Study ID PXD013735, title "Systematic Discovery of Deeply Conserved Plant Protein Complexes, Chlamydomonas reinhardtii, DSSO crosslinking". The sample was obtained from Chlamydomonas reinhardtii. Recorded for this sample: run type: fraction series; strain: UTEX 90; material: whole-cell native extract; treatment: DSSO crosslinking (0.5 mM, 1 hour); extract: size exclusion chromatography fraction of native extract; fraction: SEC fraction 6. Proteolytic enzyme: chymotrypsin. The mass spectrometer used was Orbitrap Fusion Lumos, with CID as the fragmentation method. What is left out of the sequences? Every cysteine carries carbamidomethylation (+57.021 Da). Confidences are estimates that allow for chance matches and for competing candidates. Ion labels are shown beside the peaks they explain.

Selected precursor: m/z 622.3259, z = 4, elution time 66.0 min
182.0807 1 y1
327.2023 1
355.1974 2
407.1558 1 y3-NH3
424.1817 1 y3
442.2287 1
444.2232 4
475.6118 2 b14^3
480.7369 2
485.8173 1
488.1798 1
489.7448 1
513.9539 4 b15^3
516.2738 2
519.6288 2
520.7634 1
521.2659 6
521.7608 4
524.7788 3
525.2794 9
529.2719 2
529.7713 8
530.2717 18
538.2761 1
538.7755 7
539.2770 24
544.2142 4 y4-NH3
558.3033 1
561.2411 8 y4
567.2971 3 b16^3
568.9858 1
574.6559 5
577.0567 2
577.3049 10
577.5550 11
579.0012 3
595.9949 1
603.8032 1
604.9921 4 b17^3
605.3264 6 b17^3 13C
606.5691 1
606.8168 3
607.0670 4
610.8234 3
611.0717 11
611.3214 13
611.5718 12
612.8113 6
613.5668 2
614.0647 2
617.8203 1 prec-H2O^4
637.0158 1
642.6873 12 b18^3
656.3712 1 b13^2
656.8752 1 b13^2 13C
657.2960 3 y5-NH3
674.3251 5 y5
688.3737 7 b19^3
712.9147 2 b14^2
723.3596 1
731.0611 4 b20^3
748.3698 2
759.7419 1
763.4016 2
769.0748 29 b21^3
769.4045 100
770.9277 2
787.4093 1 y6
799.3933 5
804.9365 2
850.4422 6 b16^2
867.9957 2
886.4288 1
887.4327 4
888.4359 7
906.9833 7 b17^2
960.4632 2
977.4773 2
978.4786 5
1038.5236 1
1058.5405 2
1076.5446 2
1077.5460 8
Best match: IIGDRQTGKTAVALDCILHQNY
Confidence: 0.90
Alternatives: none close
Cleavages seen: 9 of 21
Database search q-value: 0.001
Source protein: ATP synthase subunit alpha (atpA, Q96550)
Residues: 230-251
Stretches of unproven order: I1-A13